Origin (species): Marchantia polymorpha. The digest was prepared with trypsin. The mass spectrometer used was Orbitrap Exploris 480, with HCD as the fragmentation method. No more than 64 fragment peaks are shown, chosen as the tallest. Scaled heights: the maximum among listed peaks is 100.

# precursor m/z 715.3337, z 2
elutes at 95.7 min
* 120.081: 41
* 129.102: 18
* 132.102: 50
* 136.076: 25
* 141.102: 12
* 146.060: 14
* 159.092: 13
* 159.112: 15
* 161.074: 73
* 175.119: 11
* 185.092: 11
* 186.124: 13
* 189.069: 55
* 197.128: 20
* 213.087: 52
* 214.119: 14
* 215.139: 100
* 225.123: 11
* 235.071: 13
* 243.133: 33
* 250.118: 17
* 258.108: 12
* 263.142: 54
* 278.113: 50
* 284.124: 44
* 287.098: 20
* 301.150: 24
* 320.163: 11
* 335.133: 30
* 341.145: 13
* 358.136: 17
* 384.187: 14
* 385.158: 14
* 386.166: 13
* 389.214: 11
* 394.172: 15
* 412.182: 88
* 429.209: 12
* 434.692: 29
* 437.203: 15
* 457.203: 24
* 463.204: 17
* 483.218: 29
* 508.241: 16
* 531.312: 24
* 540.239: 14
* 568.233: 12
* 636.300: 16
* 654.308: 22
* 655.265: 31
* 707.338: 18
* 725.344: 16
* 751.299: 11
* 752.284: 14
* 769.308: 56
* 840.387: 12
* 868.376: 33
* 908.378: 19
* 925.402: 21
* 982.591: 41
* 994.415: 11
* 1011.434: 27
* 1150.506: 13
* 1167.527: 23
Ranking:
  ELPDAQAGDNVGML | 0.99
Mods: none
Monoisotopic mass: 1428.6555 Da
Backbone bonds with an ion: 7 of 13
Neutral mass: 1428.653 Da
Stretches of unproven order: E1-L2, P3-Q6, G8-N10
Ions assigned:
  132.10 y1
  215.14 a2
  225.12 b2-H2O
  243.13 b2
  263.14 y2
  284.12 int. PDA
  287.10 int. GDN
  320.16 y3
  358.14 int. AGDN
  386.17 int. DAQA
  412.18 int. PDAQ
  437.20 b4-H2O
  483.22 int. PDAQA
  508.24 b5-H2O
  540.24 int. PDAQAG
  636.30 b6-H2O
  654.31 b6
  707.34 b7-H2O
  725.34 b7
  994.42 b10-NH3
  1011.43 b10
  1150.51 b12-NH3
  1167.53 b12